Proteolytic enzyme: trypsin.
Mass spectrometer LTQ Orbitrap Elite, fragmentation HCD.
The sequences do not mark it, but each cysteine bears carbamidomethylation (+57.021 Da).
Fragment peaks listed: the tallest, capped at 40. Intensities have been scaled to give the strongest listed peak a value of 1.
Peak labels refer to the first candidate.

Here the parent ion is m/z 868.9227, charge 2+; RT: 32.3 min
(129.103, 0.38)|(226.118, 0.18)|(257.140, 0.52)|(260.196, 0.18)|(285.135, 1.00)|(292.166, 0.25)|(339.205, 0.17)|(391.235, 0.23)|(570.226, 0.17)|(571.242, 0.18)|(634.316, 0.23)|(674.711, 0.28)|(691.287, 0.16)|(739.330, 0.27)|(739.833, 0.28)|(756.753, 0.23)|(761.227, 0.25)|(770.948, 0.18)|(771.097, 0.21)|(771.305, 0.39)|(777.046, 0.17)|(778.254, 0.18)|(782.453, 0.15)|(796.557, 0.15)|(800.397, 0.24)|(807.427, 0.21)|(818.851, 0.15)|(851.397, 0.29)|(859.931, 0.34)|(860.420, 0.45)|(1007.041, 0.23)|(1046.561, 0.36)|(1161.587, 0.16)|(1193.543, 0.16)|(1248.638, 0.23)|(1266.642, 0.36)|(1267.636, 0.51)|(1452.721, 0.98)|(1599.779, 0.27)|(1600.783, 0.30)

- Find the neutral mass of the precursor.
  The neutral mass is 1735.831 Da, from (m/z − 1.00728) × 2.

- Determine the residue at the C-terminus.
  Lysine, K.

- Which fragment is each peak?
  y1-H2O+ 129.103; a2+ 257.140; y2+ 260.196; b2+ 285.135; b6+ 691.287; b13++ 739.330; b13++ isotope 739.833; y7+ 782.453; y14++ 800.397; precursor-H2O++ 859.931; precursor-NH3++ 860.420; y9+ 1046.561; y10+ 1161.587; y11+ 1248.638; y13+ 1452.721; y14+ 1599.779; y14+ isotope 1600.783

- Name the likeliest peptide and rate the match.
  1) HFGFSDYTPRPGDLK (confidence 99%)

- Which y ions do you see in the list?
  y2, y7, y9, y10, y11, y13 and y14.

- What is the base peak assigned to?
  Ion b2+ is the peak at m/z 285.135: the first 2 residues (HF), charge 1+.

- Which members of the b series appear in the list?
  b2, b6 and b13.